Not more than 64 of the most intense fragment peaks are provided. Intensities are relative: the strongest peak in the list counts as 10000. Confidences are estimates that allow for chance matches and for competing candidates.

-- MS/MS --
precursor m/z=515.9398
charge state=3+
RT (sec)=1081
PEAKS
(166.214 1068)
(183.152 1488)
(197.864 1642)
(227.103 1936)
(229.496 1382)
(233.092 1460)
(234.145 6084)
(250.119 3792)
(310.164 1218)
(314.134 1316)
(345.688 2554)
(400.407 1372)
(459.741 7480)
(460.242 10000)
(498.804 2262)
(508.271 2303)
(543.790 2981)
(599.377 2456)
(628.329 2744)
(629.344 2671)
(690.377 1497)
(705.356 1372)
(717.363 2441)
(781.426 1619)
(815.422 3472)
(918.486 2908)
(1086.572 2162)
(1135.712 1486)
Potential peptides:
* HLRPGEIDPAPESK (moderate, 80%)
* something unlisted (very weak, 20%)
Neutral mass: 1544.798 Da
Identified fragments:
m/z 234.145: y2
m/z 460.242: y4
m/z 628.329: y6
m/z 690.377: b6
m/z 345.688: b6++
m/z 918.486: b8
m/z 459.741: b8++
m/z 508.271: b9++
m/z 1086.572: b10
m/z 543.790: b10++
m/z 227.103: internal PE
m/z 314.134: internal PES

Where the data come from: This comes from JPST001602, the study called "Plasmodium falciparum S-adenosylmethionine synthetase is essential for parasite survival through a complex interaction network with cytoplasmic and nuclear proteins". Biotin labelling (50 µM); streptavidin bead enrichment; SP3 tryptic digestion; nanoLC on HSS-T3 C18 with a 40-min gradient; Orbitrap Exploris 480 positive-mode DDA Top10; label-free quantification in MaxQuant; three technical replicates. Experimental condition: organism: Plasmodium falciparum; strain: NF54; extract: streptavidin pull-down of biotinylated proteins; method: nanoLC-MS/MS Orbitrap Exploris 480 DDA positive mode. The digest was prepared with trypsin. Dissociation method: HCD.